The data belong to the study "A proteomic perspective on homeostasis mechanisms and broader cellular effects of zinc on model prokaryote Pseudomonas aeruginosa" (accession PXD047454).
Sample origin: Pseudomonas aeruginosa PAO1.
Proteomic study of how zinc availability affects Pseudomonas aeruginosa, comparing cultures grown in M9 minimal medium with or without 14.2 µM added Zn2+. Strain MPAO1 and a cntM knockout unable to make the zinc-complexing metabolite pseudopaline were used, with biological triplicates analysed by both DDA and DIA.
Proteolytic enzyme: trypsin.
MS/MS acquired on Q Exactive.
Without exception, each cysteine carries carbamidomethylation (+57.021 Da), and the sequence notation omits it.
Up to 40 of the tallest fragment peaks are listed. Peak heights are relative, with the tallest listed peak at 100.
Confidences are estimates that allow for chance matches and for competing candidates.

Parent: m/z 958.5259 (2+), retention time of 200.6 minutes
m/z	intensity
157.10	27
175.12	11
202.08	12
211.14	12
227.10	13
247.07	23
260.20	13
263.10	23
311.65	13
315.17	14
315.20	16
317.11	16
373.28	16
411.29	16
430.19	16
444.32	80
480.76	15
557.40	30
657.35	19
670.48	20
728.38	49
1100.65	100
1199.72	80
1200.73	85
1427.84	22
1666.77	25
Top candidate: GVMDSGGLVSDDIIIALIK
Match confidence: highly likely, 90%
Formula: C84H146N20O28S
Bonds covered: 8 of 18
Protein's organism: Pseudomonas aeruginosa
Neutral mass: 1915.037 Da
Peak labels: 260.20 y2, 373.28 y3, 444.32 y4, 557.40 y5, 670.48 y6, 1100.65 y10, 1199.72 y11, 157.10 b2, 202.08 internal SGG, 247.07 internal MD, 315.17 internal SGGL, 317.11 internal DSGG, 411.29 internal IIIA, 1200.73 y11 isotope